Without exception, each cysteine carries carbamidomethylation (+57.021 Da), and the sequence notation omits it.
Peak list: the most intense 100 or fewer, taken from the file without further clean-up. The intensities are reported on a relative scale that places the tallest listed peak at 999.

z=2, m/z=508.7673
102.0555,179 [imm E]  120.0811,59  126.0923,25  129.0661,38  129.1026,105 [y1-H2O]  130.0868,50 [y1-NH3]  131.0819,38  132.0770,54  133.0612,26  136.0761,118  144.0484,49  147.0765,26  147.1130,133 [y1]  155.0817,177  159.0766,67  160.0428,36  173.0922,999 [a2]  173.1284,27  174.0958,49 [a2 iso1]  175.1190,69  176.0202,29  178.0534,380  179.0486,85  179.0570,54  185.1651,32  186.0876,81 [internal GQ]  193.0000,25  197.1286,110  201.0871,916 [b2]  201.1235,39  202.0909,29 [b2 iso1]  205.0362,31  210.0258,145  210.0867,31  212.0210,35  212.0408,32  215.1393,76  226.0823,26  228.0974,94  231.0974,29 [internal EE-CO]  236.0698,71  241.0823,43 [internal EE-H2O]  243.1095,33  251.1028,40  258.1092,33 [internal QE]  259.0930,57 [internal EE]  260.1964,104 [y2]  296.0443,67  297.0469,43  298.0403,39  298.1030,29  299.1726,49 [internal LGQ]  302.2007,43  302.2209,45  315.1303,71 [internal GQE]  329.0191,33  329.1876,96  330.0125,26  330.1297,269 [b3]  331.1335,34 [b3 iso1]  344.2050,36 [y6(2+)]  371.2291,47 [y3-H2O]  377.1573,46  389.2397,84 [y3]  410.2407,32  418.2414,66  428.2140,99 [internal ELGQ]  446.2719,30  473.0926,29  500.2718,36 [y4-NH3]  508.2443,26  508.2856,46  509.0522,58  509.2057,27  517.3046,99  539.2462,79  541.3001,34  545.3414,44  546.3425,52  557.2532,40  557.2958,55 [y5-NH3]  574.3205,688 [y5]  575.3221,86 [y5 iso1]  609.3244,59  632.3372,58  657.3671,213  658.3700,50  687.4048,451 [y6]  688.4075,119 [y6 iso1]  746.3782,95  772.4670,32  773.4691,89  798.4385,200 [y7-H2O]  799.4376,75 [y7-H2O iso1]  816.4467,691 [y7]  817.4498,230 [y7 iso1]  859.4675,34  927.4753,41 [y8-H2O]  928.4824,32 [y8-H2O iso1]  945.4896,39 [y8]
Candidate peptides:
- AEELGQELK [firm, 99%]
Molecular formula: C43H73N11O17 | Calculated monoisotopic mass: 1015.5186 Da | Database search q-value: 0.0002 | Protein match: Nuclear mitotic apparatus protein 1 (NUMA1, Q14980) | Position in protein: 1322-1330 | Neutral mass: 1015.520 Da | Residues the ladder does not order: G5-Q6

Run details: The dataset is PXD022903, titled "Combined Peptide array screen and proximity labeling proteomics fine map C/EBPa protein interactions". The specimen is from Homo sapiens. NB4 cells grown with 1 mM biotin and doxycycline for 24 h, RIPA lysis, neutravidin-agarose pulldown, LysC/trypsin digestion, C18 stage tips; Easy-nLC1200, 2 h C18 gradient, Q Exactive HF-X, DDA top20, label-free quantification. Sample conditions: strain: NB4; material: cells; genotype: BirA* ligase only (control); extract: neutravidin pulldown of biotinylated proteins; method: BioID, label-free DDA, Q Exactive HF-X. Proteolysis was carried out with trypsin. Fragmentation was done with HCD.